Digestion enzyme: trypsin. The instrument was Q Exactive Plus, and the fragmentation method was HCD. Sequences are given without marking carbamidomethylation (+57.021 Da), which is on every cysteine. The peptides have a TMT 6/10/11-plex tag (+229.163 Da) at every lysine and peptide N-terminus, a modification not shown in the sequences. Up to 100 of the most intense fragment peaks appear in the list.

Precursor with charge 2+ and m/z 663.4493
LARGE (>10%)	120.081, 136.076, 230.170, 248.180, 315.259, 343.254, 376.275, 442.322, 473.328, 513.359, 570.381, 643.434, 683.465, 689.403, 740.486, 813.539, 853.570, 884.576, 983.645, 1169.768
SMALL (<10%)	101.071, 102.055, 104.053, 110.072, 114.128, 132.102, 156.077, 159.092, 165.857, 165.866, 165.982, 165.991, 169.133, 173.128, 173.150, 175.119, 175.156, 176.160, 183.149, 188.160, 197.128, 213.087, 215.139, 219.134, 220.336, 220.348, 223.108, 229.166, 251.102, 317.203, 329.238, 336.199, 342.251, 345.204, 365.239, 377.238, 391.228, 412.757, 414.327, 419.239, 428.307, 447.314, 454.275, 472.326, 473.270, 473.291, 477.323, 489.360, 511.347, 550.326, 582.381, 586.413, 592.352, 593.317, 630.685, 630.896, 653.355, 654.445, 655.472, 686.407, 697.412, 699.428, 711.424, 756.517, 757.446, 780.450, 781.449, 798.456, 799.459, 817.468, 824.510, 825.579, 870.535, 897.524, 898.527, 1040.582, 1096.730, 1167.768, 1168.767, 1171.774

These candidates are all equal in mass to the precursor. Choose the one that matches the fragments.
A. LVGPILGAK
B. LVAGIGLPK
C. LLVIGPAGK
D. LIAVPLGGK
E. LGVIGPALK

Pick B, LVAGIGLPK. Counting the matched b and y ions gives 6 for A, 15 for B, 3 for C, 3 for D and 4 for E.

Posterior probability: 99%
What each peak is:
mz,ion
376.275,y1
473.328,y2
586.413,y3
643.434,y4
756.517,y5
813.539,y6
884.576,y7
983.645,y8
343.254,b1
442.322,b2
513.359,b3
570.381,b4
683.465,b5
740.486,b6
853.570,b7
315.259,a1
414.327,a2
655.472,a5
825.579,a7
654.445,parent-H2O++
230.170,cleaved tag